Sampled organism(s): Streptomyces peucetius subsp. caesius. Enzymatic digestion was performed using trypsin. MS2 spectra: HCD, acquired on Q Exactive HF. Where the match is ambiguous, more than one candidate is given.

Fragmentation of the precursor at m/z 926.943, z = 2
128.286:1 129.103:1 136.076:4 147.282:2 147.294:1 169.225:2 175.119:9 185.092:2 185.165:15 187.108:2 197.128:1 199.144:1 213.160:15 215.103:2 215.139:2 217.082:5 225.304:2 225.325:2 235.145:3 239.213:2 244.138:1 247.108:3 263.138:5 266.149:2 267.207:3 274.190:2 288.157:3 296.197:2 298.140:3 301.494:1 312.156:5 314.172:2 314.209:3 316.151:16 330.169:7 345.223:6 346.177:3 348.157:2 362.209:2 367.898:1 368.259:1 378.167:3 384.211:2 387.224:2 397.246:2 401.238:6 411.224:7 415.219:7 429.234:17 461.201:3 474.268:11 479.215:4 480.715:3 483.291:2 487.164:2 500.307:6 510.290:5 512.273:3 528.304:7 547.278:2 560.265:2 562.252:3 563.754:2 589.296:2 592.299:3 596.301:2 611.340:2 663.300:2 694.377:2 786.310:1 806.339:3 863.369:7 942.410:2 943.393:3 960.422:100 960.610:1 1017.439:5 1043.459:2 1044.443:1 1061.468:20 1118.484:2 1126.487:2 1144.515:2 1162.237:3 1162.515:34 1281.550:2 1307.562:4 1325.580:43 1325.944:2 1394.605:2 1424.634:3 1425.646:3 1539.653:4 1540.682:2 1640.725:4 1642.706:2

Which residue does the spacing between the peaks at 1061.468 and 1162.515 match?
The spacing of 101.047 matches threonine (T), whose residue mass is 101.048.

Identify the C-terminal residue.
Residue: arginine (R).

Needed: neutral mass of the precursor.
1851.871 Da; that is (m/z − 1.00728) times 2.

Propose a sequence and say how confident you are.
VLTDVYTTPGGC(cam)DEAVR
Match confidence: 99%

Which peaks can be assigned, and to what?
{"y9": 960.422, "y12": 1325.580, "y11": 1162.515, "y10": 1061.468, "b4": 429.234, "TDV internal": 316.151, "a2": 185.165, "b2": 213.160, "y4": 474.268, "y1": 175.119, "b4-H2O": 411.224, "y8": 863.369, "b5": 528.304, "y3": 345.223, "a5": 500.307, "a4": 401.238, "TD internal": 217.082, "VY internal": 263.138, "b5-H2O": 510.290, "y15": 1640.725, "imm Y": 136.076, "TDVY internal": 479.215, "y12-H2O": 1307.562, "VY-CO internal": 235.145, "y9-NH3": 943.393, "y7": 806.339, "DVY internal": 378.167, "y13 iso1": 1425.646, "b3": 314.209, "y13": 1424.634, "TDV-H2O internal": 298.140, "y9^2": 480.715, "LT internal": 215.139, "y5": 589.296, "y11-H2O": 1144.515, "y10-H2O": 1043.459, "PGGC(cam)D internal": 487.164, "DV internal": 215.103, "y9-H2O": 942.410, "y12^2": 663.300, "b3-H2O": 296.197, "DV-CO internal": 187.108, "y2": 274.190, "y10-NH3": 1044.443, "LT-H2O internal": 197.128}

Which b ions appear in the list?
b2, b3, b4 and b5.

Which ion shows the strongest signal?
The ion observed at m/z 960.422 is y9. It represents the last 9 residues (PGGCDEAVR), charge 1+.